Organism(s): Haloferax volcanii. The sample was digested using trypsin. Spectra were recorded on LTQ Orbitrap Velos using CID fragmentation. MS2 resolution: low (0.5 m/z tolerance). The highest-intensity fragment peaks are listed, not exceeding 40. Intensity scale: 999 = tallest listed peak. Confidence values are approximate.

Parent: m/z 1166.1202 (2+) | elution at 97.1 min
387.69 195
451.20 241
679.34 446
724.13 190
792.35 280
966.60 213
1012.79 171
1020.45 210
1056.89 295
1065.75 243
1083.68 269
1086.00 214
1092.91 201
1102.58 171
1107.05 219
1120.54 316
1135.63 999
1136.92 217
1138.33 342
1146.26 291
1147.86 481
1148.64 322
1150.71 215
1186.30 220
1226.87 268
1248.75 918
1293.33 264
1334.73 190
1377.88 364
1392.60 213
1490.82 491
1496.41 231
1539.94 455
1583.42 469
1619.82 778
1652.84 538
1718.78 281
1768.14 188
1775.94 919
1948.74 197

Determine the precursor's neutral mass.
A neutral mass of 2330.226 Da follows from (m/z − 1.00728) × 2.

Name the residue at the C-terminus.
Arginine, written R.

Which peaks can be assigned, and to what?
{"y3": 451.20, "y5": 679.34, "y6": 792.35, "y8": 1020.45, "b10-H2O": 1065.75, "b10": 1083.68, "y9": 1135.63, "y10": 1248.75, "y11": 1377.88, "y12": 1490.82, "b14": 1539.94, "y13": 1619.82, "b15": 1652.84, "y14": 1718.78, "b16": 1768.14, "y15": 1775.94}

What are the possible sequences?
* IETVLGVELELDEVIDLFER: 0.99